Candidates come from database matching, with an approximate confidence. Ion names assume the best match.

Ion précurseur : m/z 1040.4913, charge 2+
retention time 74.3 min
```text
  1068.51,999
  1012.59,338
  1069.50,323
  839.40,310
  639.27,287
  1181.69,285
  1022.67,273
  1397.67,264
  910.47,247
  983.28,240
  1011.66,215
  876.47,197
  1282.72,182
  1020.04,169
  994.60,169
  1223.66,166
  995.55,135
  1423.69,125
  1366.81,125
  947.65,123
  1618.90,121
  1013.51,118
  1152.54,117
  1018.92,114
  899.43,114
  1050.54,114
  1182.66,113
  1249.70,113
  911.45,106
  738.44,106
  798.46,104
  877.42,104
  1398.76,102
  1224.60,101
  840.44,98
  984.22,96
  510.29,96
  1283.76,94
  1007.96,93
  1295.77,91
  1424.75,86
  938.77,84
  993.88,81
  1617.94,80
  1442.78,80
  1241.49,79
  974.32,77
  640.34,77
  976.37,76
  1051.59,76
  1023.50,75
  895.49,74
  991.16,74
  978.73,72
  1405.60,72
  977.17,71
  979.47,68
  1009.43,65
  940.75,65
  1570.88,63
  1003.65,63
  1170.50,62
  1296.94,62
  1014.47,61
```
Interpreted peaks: {"510.29": "y4", "639.27": "y5", "640.34": "y5 13C", "738.44": "y6", "798.46": "b7", "839.40": "y7", "840.44": "y7 13C", "899.43": "b8", "910.47": "y8", "911.45": "y8 13C", "947.65": "y17^2+", "991.16": "y18^2+", "1011.66": "y9", "1012.59": "b9", "1013.51": "b9 13C", "1050.54": "y10-H2O", "1068.51": "y10", "1152.54": "b11-H2O", "1170.50": "b11", "1181.69": "y11", "1182.66": "y11 13C", "1223.66": "b12-H2O", "1224.60": "b12-H2O 13C", "1241.49": "b12", "1282.72": "y12", "1283.76": "y12 13C", "1397.67": "y13", "1398.76": "y13 13C", "1423.69": "b14-H2O", "1424.75": "b14-H2O 13C", "1570.88": "b15"}
First choice: VSFEGYDTLGTATVEFDTK
Confidence: firm, 99%
Other possibilities: none in contention
Calculated monoisotopic mass: 2078.9684 Da
Bonds covered: 12 of 18
Taxon: Butyrivibrio fibrisolvens
Measured neutral mass: 2078.968 Da

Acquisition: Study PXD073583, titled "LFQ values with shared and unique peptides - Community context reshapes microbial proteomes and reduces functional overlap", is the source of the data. Experimental condition: medium: YCFA medium. The digestion used trypsin. Fragmentation by CID. Fragment masses are of low resolution, good to about 0.5 m/z.